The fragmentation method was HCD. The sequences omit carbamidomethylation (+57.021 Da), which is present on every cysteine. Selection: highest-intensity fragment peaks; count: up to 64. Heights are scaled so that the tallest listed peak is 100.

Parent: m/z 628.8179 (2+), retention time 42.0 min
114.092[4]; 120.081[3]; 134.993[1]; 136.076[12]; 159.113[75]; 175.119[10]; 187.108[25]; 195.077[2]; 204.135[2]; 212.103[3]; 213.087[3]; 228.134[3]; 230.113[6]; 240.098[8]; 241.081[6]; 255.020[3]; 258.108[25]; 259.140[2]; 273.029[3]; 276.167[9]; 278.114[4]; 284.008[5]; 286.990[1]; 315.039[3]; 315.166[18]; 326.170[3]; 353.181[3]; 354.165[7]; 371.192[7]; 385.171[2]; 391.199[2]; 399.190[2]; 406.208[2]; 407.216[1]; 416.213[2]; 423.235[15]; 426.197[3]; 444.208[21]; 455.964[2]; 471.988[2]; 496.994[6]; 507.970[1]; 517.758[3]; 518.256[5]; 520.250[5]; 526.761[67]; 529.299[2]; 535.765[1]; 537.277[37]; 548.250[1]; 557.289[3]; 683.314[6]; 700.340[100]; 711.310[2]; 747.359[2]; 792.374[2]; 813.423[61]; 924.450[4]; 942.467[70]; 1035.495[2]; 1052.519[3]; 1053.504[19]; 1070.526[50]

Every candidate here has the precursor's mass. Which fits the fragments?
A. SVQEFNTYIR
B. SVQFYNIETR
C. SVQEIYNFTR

The answer is SVQEIYNFTR, option C.

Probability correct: 0.99
Matched peaks: 700.340 -> y5 | 159.113 -> a2 | 942.467 -> y7 | 526.761 -> y8-H2O 2+ | 813.423 -> y6 | 1070.526 -> y8 | 537.277 -> y4 | 258.108 -> int. QE | 187.108 -> b2 | 444.208 -> b4 | 1053.504 -> y8-NH3 | 315.166 -> b3 | 423.235 -> y3 | 136.076 -> imm(Y) | 175.119 -> y1 | 276.167 -> y2 | 240.098 -> int. QE-H2O | 371.192 -> int. QEI | 683.314 -> y5-NH3 | 230.113 -> int. QE-CO | 520.250 -> y4-NH3 | 924.450 -> y7-H2O | 278.114 -> int. YN | 426.197 -> b4-H2O | 1052.519 -> y8-H2O | 353.181 -> int. QEI-H2O | 228.134 -> int. VQ | 557.289 -> b5 | 120.081 -> imm(F) | 416.213 -> a4 | 406.208 -> y3-NH3 | 259.140 -> y2-NH3 | 529.299 -> a5 | 391.199 -> int. IYN | 535.765 -> y8 2+ | 407.216 -> y6 2+